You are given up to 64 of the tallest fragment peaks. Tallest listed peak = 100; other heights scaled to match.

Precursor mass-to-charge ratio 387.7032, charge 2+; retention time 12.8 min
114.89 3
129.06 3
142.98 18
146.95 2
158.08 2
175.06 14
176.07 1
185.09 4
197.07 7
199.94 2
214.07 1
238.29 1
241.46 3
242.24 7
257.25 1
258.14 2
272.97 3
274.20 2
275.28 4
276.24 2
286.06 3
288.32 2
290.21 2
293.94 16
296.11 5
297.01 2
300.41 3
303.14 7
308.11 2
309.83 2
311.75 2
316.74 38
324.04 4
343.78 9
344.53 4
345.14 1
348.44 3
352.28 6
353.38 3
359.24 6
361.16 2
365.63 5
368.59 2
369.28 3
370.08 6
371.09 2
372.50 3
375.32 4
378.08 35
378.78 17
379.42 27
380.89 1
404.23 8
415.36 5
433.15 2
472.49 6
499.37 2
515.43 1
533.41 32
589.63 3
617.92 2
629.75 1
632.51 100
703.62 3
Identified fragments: 404.23 is y3, 533.41 is y4, 632.51 is y5, 316.74 is y5++, 142.98 is b2, 242.24 is b3, 378.78 is precursor-H2O++
Rank 1: AAVEQEK, probability 99%
Modified residues: none | Chemical formula: C32H55N9O13 | Monoisotopic mass: 773.3919 Da | Mass error: -0.1 ppm | Organism: Homo sapiens | Measured neutral mass: 773.392 Da | Residues whose order the peaks leave open: Q5-K7

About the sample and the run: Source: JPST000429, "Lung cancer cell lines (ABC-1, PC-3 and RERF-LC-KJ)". The sample was obtained from Homo sapiens. Sample conditions: strain: PC-3; material: cells; health: lung adenocarcinoma. Protein digestion was performed with trypsin. The mass spectrometer used was LTQ Orbitrap, with CID as the fragmentation method. Fragment masses are of low resolution, good to about 0.5 m/z.